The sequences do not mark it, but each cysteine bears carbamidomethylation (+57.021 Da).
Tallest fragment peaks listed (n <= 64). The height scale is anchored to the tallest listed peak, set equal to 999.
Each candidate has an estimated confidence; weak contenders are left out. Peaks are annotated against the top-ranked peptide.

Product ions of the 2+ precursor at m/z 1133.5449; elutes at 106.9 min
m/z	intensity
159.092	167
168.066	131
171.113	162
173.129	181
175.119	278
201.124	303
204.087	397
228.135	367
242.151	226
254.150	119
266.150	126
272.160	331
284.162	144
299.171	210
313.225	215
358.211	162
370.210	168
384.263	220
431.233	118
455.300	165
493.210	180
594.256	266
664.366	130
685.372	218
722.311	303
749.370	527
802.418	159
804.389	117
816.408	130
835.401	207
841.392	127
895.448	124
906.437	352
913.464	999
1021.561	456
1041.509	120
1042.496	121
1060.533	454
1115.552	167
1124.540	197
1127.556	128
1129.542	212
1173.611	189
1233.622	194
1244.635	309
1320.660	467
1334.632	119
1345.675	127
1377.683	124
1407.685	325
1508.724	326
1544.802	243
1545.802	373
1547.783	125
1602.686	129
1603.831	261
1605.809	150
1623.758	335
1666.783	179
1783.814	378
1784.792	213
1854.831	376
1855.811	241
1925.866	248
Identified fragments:
722.311  y6
835.401  y7 +L
906.437  y8 +A
1233.622  y11 +VLD
1320.660  y12 +S
1407.685  y13 +S
1508.724  y14 +T
1623.758  y15 +D
1854.831  y17 +AC
1925.866  y18 +A
171.113  b2 +GL
228.135  b3 +G
841.392  b9-H2O
1124.540  p-H2O++
242.151  int. GLA
299.171  int. ALN
Best hit: GLGLAACDTSSVLDALNDCVSK
How sure: 0.90
Next best: nothing close
Elemental formula: C92H156N26O36S2
Calculated mass: 2265.0617 Da
Precursor mass error: +6.0 ppm
Matched intensity: 29%
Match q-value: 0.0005

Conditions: Cleaved with trypsin.